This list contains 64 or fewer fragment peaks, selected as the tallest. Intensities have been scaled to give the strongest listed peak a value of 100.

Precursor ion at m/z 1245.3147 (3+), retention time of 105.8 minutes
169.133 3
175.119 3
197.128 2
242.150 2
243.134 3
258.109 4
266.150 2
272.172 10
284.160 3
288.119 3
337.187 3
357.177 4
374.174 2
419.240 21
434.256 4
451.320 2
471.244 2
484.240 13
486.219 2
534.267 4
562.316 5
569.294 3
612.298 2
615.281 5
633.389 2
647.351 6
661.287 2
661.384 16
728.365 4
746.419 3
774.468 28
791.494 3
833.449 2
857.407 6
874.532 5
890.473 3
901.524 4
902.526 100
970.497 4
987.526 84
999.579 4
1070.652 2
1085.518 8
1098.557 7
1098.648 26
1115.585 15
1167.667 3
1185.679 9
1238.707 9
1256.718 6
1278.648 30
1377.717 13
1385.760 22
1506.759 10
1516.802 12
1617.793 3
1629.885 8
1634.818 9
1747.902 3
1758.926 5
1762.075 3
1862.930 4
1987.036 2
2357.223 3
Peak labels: 175.119 [y1]; 272.172 [y2]; 419.240 [y3]; 534.267 [y4]; 647.351 [y5]; 746.419 [y6]; 833.449 [y7]; 890.473 [y8]; 987.526 [y9]; 1115.585 [y10]; 1278.648 [y11]; 1377.717 [y12]; 1506.759 [y13]; 1634.818 [y14]; 1747.902 [y15]; 1862.930 [y16]; 434.256 [b1]; 562.316 [b2]; 661.384 [b3]; 774.468 [b4]; 902.526 [b5]; 999.579 [b6]; 1098.648 [b7]; 1185.679 [b8]; 1256.718 [b9]; 1385.760 [b10]; 1516.802 [b11]; 1629.885 [b12]; 1758.926 [b13]; 1987.036 [b15]; 2357.223 [b18]; 970.497 [y9-NH3]; 1098.557 [y10-NH3]; 1617.793 [y14-NH3]; 1167.667 [b8-H2O]; 1238.707 [b9-H2O]; 633.389 [a3]; 874.532 [a5]; 1070.652 [a7]; 169.133 [int(PV-CO)]; 197.128 [int(PV)]; 242.150 [int(LQ)]; 243.134 [int(LE)]; 258.109 [int(QE)]; 266.150 [int(PVS-H2O)]; 284.160 [int(PVS)]; 288.119 [int(SAE)]; 357.177 [int(DIQ)]; 374.174 [int(EML)]; 471.244 [int(LELD)]; 484.240 [int(PVSAE)]; 486.219 [int(DIQE)]; 569.294 [int(PGSVLD)]; 615.281 [int(PVSAEM)]
Leading candidate: [TMTpro]-EQVLQPVSAEMLELDIQEVYQPGSVLDFPR
Estimated probability: 99%
Mods: a TMTpro tag on the N-terminus
Monoisotopic mass: 3732.9245 Da
Cleavages seen: 29 of 29
Organism: Rattus norvegicus
Precursor neutral mass: 3732.922 Da
Order not fixed by the main ion series: none

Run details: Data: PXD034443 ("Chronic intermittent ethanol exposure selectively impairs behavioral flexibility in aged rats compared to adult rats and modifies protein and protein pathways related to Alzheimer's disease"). The sample under study is from Rattus norvegicus. The sample: material: hippocampus; time: young adult (8 weeks old at start); tmt mix: ethanol gavage and water gavage rats; fraction: 20. The digestion used trypsin. Instrument for these spectra: Q Exactive HF.